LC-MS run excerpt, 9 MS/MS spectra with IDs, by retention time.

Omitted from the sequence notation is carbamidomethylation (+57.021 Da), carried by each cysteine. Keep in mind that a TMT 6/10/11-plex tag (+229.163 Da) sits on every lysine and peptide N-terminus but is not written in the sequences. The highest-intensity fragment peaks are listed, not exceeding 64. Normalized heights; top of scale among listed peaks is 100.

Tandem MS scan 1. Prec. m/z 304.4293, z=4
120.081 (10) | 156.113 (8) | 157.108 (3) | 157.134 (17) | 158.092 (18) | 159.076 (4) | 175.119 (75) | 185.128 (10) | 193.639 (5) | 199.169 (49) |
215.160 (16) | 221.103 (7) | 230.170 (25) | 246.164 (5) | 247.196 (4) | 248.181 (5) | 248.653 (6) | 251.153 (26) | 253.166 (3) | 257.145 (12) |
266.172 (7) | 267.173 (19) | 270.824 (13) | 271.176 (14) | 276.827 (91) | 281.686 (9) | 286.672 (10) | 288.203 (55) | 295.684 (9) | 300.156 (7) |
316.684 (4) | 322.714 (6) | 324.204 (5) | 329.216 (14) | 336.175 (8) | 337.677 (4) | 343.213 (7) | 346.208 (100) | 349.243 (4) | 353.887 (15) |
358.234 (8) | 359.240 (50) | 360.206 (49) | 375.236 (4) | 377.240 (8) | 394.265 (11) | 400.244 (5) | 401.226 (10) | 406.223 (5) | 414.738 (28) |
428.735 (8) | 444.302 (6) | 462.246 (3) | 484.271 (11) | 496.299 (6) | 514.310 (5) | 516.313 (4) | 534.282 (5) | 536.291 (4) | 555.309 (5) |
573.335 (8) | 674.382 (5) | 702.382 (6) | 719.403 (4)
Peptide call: FRGEHALR, probability 0.99
Monoisotopic mass: 1213.6883 Da
Mass error: -0.2 ppm
Intensity explained: 39%
Protein: NADH dehydrogenase [ubiquinone] iron-sulfur protein 8, mitochondrial (NDUFS8, O00217)
Precursor neutral mass: 1213.688 Da
Order taken from the database: none
Assignments: imm. F = 120.081, y1-H2O = 157.108, y1-NH3 = 158.092, y1 = 175.119, intact tag = 230.170, y4++ = 248.653, b2++ = 267.173, y2-NH3 = 271.176, y2 = 288.203, b3++ = 295.684, a1 = 349.243, y3 = 359.240, b4++ = 360.206, b1 = 377.240, b5++ = 428.735, y4 = 496.299, b2-NH3 = 516.313, b3-NH3 = 573.335, b4-NH3 = 702.382, b4 = 719.403

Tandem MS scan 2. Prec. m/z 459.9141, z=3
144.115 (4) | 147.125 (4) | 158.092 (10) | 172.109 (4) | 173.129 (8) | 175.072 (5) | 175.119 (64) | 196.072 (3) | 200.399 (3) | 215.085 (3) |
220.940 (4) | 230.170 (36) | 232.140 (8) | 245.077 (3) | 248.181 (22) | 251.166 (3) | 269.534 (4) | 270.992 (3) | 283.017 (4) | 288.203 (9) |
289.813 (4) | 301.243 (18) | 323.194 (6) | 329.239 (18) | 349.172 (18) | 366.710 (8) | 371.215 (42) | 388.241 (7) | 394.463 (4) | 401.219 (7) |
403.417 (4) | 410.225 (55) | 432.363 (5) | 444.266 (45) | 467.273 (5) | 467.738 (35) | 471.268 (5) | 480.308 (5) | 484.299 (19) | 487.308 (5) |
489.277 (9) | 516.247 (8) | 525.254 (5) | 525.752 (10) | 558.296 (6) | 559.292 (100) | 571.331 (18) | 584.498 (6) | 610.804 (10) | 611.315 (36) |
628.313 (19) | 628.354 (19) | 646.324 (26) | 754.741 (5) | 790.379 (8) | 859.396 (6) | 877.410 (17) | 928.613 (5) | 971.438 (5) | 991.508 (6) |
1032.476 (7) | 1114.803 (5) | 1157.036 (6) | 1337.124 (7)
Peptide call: VDDSSGSIGRR, probability 0.99
Monoisotopic mass: 1376.7211 Da
Mass error: -0.5 ppm
Intensity explained: 70%
Protein: Glycine--tRNA ligase (GARS1, P41250)
Precursor neutral mass: 1376.720 Da
Order taken from the database: G9-R10
Assignments: y1-NH3 = 158.092, internal SS = 175.072, y1 = 175.119, intact tag = 230.170, y4++ = 251.166, a1 = 301.243, y6++ = 323.194, b1 = 329.239, y7++ = 366.710, y3-NH3 = 371.215, y3 = 388.241, y8-H2O++ = 401.219, y8++ = 410.225, b2 = 444.266, y9++ = 467.738, y4-NH3 = 484.299, y10-H2O++ = 516.247, y10++ = 525.254, b3 = 559.292, y5-NH3 = 571.331, b4-H2O = 628.313, y6-NH3 = 628.354, b4 = 646.324, b6 = 790.379, b7-H2O = 859.396, b7 = 877.410, y10-NH3 = 1032.476

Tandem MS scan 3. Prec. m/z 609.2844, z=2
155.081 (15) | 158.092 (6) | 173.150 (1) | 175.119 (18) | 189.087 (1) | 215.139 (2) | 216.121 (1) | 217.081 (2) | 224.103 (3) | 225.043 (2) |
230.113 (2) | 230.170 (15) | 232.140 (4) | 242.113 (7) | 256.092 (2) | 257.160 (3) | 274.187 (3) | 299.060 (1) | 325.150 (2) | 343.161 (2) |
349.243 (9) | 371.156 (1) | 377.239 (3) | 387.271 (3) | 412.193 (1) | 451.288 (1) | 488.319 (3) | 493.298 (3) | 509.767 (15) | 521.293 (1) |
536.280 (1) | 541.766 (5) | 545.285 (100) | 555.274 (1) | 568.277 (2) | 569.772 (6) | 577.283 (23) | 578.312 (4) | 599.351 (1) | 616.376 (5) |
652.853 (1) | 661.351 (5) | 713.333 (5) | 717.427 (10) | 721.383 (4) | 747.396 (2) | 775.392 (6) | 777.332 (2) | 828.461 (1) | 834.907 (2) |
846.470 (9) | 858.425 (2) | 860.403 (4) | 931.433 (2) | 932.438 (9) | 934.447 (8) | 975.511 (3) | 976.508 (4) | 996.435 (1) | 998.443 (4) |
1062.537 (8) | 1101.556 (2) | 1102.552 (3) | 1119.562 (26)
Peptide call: FGSGM(ox)NM(ox)GR, probability 0.90
Monoisotopic mass: 1216.5532 Da
Mass error: +0.9 ppm
Intensity explained: 25%
Protein: Heterogeneous nuclear ribonucleoprotein M (HNRNPM, P52272)
Precursor neutral mass: 1216.554 Da
Order taken from the database: G2-S3, M5-M7
Assignments: y1-NH3 = 158.092, y1 = 175.119, intact tag = 230.170, y2 = 232.140, a1 = 349.243, b1 = 377.239, a3 = 493.298, b3 = 521.293, prec-CH4SO++ = 577.283, b4 = 578.312, b5-CH4SO = 661.351, b6-CH4SO = 775.392, y8-CH4SO = 777.332

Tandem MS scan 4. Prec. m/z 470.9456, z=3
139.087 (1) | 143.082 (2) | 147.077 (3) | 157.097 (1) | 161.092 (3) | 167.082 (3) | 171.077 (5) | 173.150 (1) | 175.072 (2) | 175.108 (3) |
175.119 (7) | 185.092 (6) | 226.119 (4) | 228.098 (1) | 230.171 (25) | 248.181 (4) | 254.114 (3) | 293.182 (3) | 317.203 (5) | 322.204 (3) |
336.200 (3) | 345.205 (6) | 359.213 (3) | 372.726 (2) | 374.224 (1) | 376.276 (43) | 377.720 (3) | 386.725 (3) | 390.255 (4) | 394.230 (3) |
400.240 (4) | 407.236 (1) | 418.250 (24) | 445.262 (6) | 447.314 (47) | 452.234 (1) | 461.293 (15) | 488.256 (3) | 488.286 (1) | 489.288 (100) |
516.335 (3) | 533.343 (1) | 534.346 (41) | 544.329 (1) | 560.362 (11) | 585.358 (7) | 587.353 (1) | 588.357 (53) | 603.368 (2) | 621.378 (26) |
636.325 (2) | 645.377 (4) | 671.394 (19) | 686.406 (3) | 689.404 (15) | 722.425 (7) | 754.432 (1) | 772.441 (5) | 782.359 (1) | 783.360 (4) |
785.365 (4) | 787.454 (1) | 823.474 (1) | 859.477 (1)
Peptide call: STAVTTSSAK, probability 0.99
Monoisotopic mass: 1409.8132 Da
Mass error: +1.3 ppm
Intensity explained: 80%
Protein: RNA-binding protein Raly (RALY, Q9UKM9)
Precursor neutral mass: 1409.815 Da
Order taken from the database: none
Assignments: internal SS-CO = 147.077, internal SS = 175.072, intact tag = 230.171, b1 = 317.203, y1 = 376.276, a2 = 390.255, b2-H2O = 400.240, b2 = 418.250, y2 = 447.314, a3 = 461.293, y8-H2O++ = 488.286, b3 = 489.288, y3-H2O = 516.335, y3 = 534.346, a4 = 560.362, b4 = 588.357, y4-H2O = 603.368, y4 = 621.378, b5-H2O = 671.394, b5 = 689.404, y5 = 722.425, b6-H2O = 772.441, y6 = 823.474, b7-H2O = 859.477

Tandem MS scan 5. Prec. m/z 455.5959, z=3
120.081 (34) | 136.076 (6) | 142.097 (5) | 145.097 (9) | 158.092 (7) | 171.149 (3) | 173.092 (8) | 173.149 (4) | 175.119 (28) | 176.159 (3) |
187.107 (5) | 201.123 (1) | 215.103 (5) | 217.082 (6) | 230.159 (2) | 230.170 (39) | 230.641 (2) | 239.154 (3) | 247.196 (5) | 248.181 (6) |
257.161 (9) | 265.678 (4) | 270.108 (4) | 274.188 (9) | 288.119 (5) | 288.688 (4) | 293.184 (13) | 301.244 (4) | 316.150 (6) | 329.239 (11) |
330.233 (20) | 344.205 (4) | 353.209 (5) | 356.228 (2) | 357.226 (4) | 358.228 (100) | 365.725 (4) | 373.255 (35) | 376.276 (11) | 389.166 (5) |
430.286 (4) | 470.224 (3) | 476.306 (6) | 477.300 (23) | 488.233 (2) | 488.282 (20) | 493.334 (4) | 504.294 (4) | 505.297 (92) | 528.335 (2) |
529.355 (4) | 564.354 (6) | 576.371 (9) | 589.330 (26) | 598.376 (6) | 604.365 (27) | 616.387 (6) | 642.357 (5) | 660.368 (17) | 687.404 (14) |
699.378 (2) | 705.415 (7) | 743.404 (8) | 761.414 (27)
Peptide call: QFVTATDVVR, probability 0.99
Monoisotopic mass: 1363.7663 Da
Mass error: -0.3 ppm
Intensity explained: 80%
Protein: Plastin-2 (LCP1, P13796)
Precursor neutral mass: 1363.766 Da
Order taken from the database: none
Assignments: imm. F = 120.081, internal TA-CO = 145.097, y1-NH3 = 158.092, internal TA = 173.092, y1 = 175.119, internal DV-CO = 187.107, internal VT = 201.123, internal DV = 215.103, internal TD = 217.082, intact tag = 230.170, y2-NH3 = 257.161, internal ATD-H2O = 270.108, y2 = 274.188, internal ATD = 288.119, internal TDV = 316.150, a1 = 330.233, y3-NH3 = 356.228, b1 = 358.228, y3 = 373.255, internal TATD = 389.166, a2 = 477.300, y4 = 488.282, b2 = 505.297, a3 = 576.371, y5 = 589.330, b3 = 604.365, y6-H2O = 642.357, y6 = 660.368, b4-H2O = 687.404, b4 = 705.415, y7-H2O = 743.404, y7 = 761.414

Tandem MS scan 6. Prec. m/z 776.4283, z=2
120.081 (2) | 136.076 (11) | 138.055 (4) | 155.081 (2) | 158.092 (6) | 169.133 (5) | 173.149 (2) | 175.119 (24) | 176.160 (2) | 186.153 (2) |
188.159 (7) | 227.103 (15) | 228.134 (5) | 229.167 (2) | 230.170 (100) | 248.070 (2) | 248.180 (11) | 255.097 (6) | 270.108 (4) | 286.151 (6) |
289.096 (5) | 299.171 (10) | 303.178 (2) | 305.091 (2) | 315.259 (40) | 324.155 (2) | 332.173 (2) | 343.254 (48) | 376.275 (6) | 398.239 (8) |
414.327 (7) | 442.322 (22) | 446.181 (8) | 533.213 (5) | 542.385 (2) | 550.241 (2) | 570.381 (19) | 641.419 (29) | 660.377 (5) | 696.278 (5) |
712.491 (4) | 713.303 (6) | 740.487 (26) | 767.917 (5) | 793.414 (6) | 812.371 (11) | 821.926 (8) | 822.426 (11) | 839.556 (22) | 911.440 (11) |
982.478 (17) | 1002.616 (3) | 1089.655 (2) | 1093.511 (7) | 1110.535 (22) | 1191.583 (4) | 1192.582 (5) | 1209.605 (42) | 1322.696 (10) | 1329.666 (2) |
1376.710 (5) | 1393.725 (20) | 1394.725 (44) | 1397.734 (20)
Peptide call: IVQAVVYSCGAR, probability 0.99
Monoisotopic mass: 1550.8442 Da
Mass error: -1.4 ppm
Intensity explained: 72%
Protein: Long-chain-fatty-acid--CoA ligase 5 (ACSL5, Q9ULC5)
Precursor neutral mass: 1550.842 Da
Order taken from the database: G10-A11
Assignments: imm. Y = 136.076, y1-NH3 = 158.092, y1 = 175.119, internal VQ = 228.134, intact tag = 230.170, internal SC = 248.070, y3-NH3 = 286.151, internal CGA = 289.096, internal VQA = 299.171, y3 = 303.178, internal SCG = 305.091, a1 = 315.259, b1 = 343.254, internal VQAV = 398.239, a2 = 414.327, b2 = 442.322, y4-NH3 = 446.181, y5-NH3 = 533.213, a3 = 542.385, y5 = 550.241, b3 = 570.381, b4 = 641.419, y6-NH3 = 696.278, a5 = 712.491, y6 = 713.303, b5 = 740.487, prec-NH3++ = 767.917, y7 = 812.371, b6 = 839.556, y8 = 911.440, y9 = 982.478, b7 = 1002.616, b8 = 1089.655, y10-NH3 = 1093.511, y10 = 1110.535, y11-NH3 = 1192.582, y11 = 1209.605

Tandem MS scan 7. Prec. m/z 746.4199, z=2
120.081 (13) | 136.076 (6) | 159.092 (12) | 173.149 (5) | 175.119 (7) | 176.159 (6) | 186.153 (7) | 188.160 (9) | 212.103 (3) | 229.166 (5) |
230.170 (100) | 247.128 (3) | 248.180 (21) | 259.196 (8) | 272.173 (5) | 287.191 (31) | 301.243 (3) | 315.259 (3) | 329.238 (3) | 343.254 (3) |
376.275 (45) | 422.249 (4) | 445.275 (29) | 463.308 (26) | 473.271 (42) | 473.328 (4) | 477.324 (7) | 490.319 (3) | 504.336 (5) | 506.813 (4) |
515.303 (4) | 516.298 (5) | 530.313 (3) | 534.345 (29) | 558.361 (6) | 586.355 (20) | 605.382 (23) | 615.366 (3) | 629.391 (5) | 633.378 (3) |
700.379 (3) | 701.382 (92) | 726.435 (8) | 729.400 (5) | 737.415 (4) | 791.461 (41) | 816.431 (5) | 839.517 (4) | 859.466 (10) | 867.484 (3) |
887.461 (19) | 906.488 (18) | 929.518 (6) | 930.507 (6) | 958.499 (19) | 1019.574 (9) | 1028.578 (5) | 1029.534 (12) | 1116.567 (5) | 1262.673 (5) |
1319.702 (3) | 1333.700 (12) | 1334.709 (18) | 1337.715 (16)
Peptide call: GWIDWAASK, probability 0.99
Monoisotopic mass: 1490.8287 Da
Mass error: -2.3 ppm
Intensity explained: 71%
Protein: Protein NDRG3 (NDRG3, Q9UGV2)
Precursor neutral mass: 1490.825 Da
Order taken from the database: none
Assignments: imm. W = 159.092, intact tag = 230.170, a1 = 259.196, b1 = 287.191, y1 = 376.275, a2 = 445.275, y2 = 463.308, b2 = 473.271, y3 = 534.345, a3 = 558.361, b3 = 586.355, y4 = 605.382, b4 = 701.382, prec-H2O++ = 737.415, y5 = 791.461, a5 = 859.466, b5 = 887.461, y6 = 906.488, a6 = 930.507, b6 = 958.499, y7 = 1019.574, b7 = 1029.534, b8 = 1116.567

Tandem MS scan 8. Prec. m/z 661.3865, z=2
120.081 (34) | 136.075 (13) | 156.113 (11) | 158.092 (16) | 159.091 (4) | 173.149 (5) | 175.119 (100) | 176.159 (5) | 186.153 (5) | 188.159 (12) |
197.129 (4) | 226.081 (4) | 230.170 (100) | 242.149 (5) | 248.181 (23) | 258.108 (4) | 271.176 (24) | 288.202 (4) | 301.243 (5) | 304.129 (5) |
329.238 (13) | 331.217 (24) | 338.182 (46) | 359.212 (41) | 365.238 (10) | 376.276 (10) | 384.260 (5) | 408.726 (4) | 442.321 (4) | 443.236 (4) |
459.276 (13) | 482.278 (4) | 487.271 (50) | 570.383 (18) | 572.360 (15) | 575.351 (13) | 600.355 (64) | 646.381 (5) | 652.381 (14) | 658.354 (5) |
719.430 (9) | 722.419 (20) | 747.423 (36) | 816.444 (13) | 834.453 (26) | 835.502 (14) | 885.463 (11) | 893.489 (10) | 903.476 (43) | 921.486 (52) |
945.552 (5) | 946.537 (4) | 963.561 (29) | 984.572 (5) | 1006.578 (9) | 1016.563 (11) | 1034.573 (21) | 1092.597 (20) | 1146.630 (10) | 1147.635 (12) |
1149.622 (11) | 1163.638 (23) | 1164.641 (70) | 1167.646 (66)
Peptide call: EQLFSSLLR, probability 0.99
Monoisotopic mass: 1320.7604 Da
Mass error: -1.5 ppm
Intensity explained: 65%
Protein: Antigen peptide transporter 2 (TAP2, Q03519)
Precursor neutral mass: 1320.758 Da
Order taken from the database: none
Assignments: imm. F = 120.081, y1-NH3 = 158.092, y1 = 175.119, intact tag = 230.170, internal QL = 242.149, y2-NH3 = 271.176, y2 = 288.202, a1 = 331.217, b1 = 359.212, y3-NH3 = 384.260, a2 = 459.276, b2 = 487.271, a3 = 572.360, y5 = 575.351, b3 = 600.355, prec-H2O++ = 652.381, a4 = 719.430, y6 = 722.419, b4 = 747.423, b5-H2O = 816.444, b5 = 834.453, y7 = 835.502, a6 = 893.489, b6-H2O = 903.476, b6 = 921.486, y8-H2O = 945.552, y8-NH3 = 946.537, y8 = 963.561, a7 = 1006.578, b7-H2O = 1016.563, b7 = 1034.573

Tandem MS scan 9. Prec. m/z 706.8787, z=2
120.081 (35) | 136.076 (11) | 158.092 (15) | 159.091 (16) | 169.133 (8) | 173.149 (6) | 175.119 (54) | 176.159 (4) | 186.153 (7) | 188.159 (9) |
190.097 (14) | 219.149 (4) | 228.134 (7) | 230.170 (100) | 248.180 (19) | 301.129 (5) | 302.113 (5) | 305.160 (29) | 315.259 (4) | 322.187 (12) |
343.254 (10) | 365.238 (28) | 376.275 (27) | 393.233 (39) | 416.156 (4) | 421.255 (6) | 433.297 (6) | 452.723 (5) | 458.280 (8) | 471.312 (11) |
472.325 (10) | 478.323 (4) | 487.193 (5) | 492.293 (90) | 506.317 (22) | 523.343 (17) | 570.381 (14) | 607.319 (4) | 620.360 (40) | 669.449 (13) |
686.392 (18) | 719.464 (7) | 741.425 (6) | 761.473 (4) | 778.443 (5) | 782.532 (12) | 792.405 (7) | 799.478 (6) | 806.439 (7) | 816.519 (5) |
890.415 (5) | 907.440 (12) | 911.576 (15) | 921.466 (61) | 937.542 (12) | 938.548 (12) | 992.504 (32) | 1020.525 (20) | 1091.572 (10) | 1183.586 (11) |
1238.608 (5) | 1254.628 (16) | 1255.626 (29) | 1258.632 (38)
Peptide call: YLNWDAVFR, probability 0.99
Monoisotopic mass: 1411.7451 Da
Mass error: -1.6 ppm
Intensity explained: 63%
Protein: Serine-protein kinase ATM (ATM, Q13315)
Precursor neutral mass: 1411.743 Da
Order taken from the database: none
Assignments: imm. F = 120.081, imm. Y = 136.076, y1-NH3 = 158.092, imm. W = 159.091, y1 = 175.119, internal LN = 228.134, intact tag = 230.170, internal NW = 301.129, internal WD = 302.113, y2-NH3 = 305.160, y2 = 322.187, a1 = 365.238, b1 = 393.233, internal NWD = 416.156, y3 = 421.255, a2 = 478.323, internal NWDA = 487.193, y4 = 492.293, b2 = 506.317, y5 = 607.319, b3 = 620.360, a4 = 778.443, b4 = 806.439, y7-NH3 = 890.415, y7 = 907.440, b5 = 921.466, b6 = 992.504, y8 = 1020.525, b7 = 1091.572

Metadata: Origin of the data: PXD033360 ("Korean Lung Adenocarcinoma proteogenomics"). The biological material was derived from Homo sapiens. The protease used was trypsin. Instrument = Q Exactive; fragmentation = HCD.